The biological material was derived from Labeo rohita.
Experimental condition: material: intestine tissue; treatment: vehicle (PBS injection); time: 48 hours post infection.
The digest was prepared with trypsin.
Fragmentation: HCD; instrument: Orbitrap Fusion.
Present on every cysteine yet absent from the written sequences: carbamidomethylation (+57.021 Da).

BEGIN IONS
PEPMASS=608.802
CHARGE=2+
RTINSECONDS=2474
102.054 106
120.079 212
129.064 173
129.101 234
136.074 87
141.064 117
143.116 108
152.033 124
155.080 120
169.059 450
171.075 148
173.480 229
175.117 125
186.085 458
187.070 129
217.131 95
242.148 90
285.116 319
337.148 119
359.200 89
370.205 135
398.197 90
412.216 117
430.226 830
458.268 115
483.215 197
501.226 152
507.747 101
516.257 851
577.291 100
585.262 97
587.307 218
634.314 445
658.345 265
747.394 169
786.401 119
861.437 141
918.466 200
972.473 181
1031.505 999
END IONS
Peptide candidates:
1) GQP(+15.99)GNIGFP(+15.99)GP(+15.99)K - moderate
Observed mass: 1215.589 Da
Peak assignments:
- imm. F, 120.079
- y1-H2O, 129.101
- b2-NH3, 169.059
- internal P(+15.99)G, 171.075
- b2, 186.085
- y2-H2O, 242.148
- internal P(+15.99)GN, 285.116
- internal P(+15.99)GNI, 398.197
- y4-H2O, 412.216
- y4, 430.226
- y10-NH3++, 507.747
- y10++, 516.257
- y5, 577.291
- y6, 634.314
- y7, 747.394
- y8, 861.437
- y9, 918.466
- y10, 1031.505